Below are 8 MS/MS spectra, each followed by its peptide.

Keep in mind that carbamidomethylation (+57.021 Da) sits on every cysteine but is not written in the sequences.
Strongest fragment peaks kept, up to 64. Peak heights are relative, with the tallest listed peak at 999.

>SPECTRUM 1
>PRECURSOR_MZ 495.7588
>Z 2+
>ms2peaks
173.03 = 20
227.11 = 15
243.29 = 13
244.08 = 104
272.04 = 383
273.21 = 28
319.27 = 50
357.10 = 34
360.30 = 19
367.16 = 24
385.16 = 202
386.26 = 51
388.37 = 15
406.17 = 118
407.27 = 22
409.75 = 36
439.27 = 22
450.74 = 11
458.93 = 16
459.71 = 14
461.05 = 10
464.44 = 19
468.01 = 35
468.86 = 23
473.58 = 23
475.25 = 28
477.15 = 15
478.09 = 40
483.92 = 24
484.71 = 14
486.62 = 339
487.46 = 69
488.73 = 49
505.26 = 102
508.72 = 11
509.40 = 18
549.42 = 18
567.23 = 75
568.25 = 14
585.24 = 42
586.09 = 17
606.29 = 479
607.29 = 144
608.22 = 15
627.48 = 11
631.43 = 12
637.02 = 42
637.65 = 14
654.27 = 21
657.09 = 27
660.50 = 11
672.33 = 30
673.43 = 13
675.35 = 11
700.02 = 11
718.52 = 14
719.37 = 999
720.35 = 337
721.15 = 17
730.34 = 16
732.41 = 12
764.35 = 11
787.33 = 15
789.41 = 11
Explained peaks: 319.27 is y3 | 406.17 is y4 | 505.26 is y5 | 606.29 is y6 | 719.37 is y7 | 409.75 is y8(2+) | 173.03 is b2 | 272.04 is b3 | 385.16 is b4 | 585.24 is b6 | 672.33 is b7 | 367.16 is b4-18 | 567.23 is b6-18 | 654.27 is b7-18 | 244.08 is a3 | 357.10 is a4 | 486.62 is parent-18(2+) | 386.26 is b4 isotope | 407.27 is y4 isotope | 568.25 is b6-18 isotope | 586.09 is b6 isotope | 607.29 is y6 isotope | 673.43 is b7 isotope | 720.35 is y7 isotope
Putative IDs:
1) DGVITVSDGK (very strong, 99%)

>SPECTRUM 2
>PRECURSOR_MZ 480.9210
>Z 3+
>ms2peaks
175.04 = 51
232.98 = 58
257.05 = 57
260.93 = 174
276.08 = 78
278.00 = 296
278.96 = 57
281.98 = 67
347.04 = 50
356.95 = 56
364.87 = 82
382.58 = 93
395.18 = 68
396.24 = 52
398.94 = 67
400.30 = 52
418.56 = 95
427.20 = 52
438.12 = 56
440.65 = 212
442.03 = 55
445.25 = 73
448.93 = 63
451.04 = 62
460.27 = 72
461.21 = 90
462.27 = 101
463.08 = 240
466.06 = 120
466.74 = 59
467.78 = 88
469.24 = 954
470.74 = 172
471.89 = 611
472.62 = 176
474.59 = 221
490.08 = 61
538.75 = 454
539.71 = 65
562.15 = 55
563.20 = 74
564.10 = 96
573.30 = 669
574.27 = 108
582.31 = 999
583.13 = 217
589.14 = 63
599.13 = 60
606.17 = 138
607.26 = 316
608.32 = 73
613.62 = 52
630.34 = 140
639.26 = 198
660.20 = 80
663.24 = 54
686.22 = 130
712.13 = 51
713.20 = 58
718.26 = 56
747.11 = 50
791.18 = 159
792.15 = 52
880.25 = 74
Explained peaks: 440.65 is y8(2+) | 538.75 is y10(2+) | 582.31 is y11(2+) | 278.00 is b2 | 462.27 is b4 | 573.30 is y11-18(2+) | 445.25 is b4-17 | 630.34 is y12-18(2+) or a6
Putative IDs:
1) YNSPVPALVDHTK (very strong, 99%)

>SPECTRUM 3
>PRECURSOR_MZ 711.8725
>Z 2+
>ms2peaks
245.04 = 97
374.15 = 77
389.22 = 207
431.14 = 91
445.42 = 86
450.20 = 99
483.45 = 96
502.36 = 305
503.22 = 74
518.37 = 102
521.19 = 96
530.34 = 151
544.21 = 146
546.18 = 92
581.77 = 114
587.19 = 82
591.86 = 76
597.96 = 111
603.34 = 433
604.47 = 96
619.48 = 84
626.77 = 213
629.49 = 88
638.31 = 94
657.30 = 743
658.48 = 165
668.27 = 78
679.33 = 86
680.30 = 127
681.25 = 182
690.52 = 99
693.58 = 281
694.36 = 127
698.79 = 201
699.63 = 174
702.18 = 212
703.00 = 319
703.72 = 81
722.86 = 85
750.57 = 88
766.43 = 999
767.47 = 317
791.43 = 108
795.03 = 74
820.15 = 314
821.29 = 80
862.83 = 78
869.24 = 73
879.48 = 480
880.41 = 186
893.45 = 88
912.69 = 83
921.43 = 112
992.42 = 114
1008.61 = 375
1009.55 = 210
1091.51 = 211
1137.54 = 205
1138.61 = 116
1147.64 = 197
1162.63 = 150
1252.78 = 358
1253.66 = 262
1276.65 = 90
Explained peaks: 389.22 is y3 | 502.36 is y4 | 603.34 is y5 | 766.43 is y6 | 879.48 is y7 | 1008.61 is y8 | 1137.54 is y9 | 1252.78 is y10 | 626.77 is y10(2+) | 544.21 is b5 | 657.30 is b6 | 921.43 is b8 | 1147.64 is b10 | 1276.65 is b11 | 893.45 is a8 | 703.00 is parent-18(2+) | 503.22 is y4 isotope | 604.47 is y5 isotope | 658.48 is b6 isotope | 767.47 is y6 isotope | 880.41 is y7 isotope | 1009.55 is y8 isotope | 1138.61 is y9 isotope | 1253.66 is y10 isotope
Putative IDs:
1) AVDEEIYTLIEK (very strong, 99%)

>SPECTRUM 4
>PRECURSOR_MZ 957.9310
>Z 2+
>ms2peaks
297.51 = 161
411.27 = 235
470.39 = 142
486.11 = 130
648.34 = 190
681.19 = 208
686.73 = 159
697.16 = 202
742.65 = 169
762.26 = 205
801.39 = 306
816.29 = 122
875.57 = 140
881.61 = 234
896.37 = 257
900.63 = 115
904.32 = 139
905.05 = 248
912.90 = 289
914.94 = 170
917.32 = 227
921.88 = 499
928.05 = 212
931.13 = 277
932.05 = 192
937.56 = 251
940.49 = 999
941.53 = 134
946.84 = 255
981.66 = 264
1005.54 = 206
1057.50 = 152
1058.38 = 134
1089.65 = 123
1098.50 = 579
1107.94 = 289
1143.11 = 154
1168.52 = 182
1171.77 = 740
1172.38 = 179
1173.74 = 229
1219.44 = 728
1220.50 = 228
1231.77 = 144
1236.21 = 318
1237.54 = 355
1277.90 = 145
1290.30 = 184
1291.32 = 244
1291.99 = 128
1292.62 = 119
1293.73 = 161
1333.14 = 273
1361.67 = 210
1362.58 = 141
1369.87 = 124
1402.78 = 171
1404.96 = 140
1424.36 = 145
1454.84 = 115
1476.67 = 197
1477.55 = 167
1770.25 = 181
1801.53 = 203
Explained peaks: 648.34 is y6 | 762.26 is y7 | 875.57 is y8 | 1219.44 is y11 | 1361.67 is y13 | 1476.67 is y14 | 411.27 is a4 | 1220.50 is y11 isotope | 1362.58 is y13 isotope | 1477.55 is y14 isotope
Putative IDs:
1) [Gln->pyro-Glu]-QDLVDAADNDLNGLEDSK (strong, 90%)

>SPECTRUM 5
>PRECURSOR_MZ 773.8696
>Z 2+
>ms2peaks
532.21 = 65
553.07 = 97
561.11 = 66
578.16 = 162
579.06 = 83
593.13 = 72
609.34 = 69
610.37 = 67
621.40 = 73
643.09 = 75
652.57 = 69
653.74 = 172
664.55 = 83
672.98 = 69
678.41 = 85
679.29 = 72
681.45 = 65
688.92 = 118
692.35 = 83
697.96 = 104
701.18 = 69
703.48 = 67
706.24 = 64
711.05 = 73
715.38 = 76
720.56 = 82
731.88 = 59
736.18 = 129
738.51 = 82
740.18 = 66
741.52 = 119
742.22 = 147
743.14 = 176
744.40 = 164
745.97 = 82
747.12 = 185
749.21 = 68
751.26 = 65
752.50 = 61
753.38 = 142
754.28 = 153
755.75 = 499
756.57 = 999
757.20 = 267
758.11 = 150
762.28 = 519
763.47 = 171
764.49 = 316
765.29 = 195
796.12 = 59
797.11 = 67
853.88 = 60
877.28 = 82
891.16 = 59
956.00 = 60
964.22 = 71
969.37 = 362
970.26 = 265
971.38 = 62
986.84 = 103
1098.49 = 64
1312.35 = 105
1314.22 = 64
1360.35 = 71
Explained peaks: 561.11 is y5 | 757.20 is y7 | 969.37 is y9 | 1098.49 is y10 | 1312.35 is y12 | 578.16 is b5 | 764.49 is parent-18(2+) | 579.06 is b5 isotope | 758.11 is y7 isotope | 970.26 is y9 isotope
Putative IDs:
1) SM[Oxidation]VDEPDPVSVIDK (strong, 90%)

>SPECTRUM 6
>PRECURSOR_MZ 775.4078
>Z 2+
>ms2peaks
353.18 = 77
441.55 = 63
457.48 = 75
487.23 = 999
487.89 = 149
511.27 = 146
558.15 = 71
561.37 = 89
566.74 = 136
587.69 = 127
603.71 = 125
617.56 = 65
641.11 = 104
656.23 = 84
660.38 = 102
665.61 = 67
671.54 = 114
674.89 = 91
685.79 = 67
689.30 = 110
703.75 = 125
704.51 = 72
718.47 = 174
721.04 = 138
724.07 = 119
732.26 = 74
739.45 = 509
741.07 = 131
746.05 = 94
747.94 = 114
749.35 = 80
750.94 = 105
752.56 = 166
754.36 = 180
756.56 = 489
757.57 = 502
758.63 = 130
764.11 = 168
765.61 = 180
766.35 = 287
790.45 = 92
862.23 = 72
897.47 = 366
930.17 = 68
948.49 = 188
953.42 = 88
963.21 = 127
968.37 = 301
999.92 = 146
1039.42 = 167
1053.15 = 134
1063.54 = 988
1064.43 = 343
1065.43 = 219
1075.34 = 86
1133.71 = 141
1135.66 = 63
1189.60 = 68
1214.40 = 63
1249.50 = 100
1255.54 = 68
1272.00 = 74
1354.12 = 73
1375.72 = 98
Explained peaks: 487.23 is y4 | 689.30 is y6 | 897.47 is y8 | 968.37 is y9 | 1039.42 is y10 | 511.27 is b6 | 790.45 is b9 | 948.49 is b11 | 1063.54 is b12 | 1375.72 is b15 | 1135.66 is y11-17 | 766.35 is parent-18(2+) | 1064.43 is b12 isotope
Putative IDs:
1) AALAALAAHASDPSQR (very strong, 99%)

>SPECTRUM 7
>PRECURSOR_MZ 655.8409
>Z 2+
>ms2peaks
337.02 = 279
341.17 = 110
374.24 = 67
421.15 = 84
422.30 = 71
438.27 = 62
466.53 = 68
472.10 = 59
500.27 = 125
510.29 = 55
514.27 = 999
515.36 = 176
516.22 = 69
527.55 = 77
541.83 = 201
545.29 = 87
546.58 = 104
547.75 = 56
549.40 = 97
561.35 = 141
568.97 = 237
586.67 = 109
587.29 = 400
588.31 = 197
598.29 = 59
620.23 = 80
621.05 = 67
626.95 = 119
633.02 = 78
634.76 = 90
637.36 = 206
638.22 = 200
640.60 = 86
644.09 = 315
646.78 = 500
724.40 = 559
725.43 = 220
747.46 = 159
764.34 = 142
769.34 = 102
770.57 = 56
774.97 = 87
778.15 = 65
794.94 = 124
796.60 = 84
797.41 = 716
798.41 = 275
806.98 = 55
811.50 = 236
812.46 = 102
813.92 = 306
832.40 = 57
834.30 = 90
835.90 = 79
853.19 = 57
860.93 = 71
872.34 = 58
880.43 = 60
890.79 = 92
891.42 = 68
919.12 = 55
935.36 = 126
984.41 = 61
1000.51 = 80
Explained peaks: 514.27 is y4 | 724.40 is y6 | 811.50 is y7 | 337.02 is b3 | 500.27 is b4 | 587.29 is b5 | 797.41 is b7 | 769.34 is a7 | 646.78 is parent-18(2+) | 515.36 is y4 isotope | 588.31 is b5 isotope | 725.43 is y6 isotope | 798.41 is b7 isotope | 812.46 is y7 isotope
Putative IDs:
1) [Gln->pyro-Glu]-QPQYSPIPIER (very strong, 99%)

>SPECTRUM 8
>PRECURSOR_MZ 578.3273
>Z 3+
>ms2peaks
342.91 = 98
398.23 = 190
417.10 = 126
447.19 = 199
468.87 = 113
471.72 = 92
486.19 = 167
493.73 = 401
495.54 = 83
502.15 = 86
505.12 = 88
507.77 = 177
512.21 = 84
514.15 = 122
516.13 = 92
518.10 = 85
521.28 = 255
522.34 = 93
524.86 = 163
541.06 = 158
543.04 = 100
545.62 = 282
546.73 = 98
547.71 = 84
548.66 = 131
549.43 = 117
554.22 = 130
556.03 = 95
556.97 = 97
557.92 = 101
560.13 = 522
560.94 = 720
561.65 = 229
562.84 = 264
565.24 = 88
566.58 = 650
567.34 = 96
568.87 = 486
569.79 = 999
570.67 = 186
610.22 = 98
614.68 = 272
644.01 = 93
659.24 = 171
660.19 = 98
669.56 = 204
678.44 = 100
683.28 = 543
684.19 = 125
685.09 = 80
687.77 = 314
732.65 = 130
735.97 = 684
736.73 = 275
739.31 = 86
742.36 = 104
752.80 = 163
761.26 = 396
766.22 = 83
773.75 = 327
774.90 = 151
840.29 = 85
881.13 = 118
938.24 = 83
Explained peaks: 566.58 is y11(2+) | 735.97 is y14(2+) | 560.13 is b10(2+) | 773.75 is b14(2+)
Putative IDs:
1) YVNKPPPPPESVLKPA (strong, 95%)

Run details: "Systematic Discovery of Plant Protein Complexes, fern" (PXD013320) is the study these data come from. Species sampled: Ceratopteris richardii. Frozen fronds powdered, extracted in Tris/NaCl/NP40 buffer, fractionated by SEC (BioSep SEC-s4000), SP3 bead digestion with trypsin, C18 desalting, Orbitrap Fusion data-dependent CID, 75 min gradient. Proteins were cut into peptides with trypsin. The data come from Orbitrap Fusion. Fragments were measured at unit resolution, so match them within 0.5 m/z.